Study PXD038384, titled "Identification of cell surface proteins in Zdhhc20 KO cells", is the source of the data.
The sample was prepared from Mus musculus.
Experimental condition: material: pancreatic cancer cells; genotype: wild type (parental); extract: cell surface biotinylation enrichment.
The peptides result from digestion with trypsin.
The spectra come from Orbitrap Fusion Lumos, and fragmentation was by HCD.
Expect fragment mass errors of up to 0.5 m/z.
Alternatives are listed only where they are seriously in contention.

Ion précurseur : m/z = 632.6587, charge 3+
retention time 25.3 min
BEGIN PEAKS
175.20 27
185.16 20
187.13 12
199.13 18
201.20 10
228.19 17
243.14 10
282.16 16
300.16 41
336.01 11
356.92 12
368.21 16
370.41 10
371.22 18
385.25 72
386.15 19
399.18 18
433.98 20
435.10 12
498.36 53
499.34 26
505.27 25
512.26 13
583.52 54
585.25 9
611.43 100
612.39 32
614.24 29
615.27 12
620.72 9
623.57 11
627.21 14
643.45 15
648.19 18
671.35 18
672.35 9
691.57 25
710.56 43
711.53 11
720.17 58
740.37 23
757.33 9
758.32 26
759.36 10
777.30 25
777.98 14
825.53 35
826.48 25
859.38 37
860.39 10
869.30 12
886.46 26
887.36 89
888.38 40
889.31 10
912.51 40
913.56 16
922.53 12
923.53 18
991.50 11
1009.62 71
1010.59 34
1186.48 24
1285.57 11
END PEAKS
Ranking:
1) RGGNNN[Deamidated]GSEPSDVIIPLR (0.85)
2) RGGN[Deamidated]NNGSEPSDVIIPLR (0.10)
3) RGGNN[Deamidated]NGSEPSDVIIPLR (0.05)
Same sequence; the site is what is uncertain.
PTMs: deamidation on N6 | Calculated monoisotopic mass: 1894.9497 Da | Error: +2.4 ppm | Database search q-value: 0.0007 | Source protein: Ephrin-B2 (Efnb2, P52800) | Precursor neutral mass: 1894.954 Da
Fragment annotation (first sequence): y1 at 175.20, a3 at 243.14, b4-NH3 or y3-NH3 at 368.21, y3 or b4 at 385.25, y4 at 498.36, y9++ at 505.27, y5 at 611.43, y5 isotope at 612.39, b6 at 614.24, b6 isotope at 615.27, b13++ at 643.45, b7 at 671.35, b7 isotope at 672.35, y6 at 710.56, y6 isotope at 711.53, b8-H2O at 740.37, b8 at 758.32, b8 isotope at 759.36, y7 at 825.53, b9 at 887.36, b9 isotope at 888.38, y8 at 912.51, y8 isotope at 913.56, y9 at 1009.62, y9 isotope at 1010.59, b12 at 1186.48, b13 at 1285.57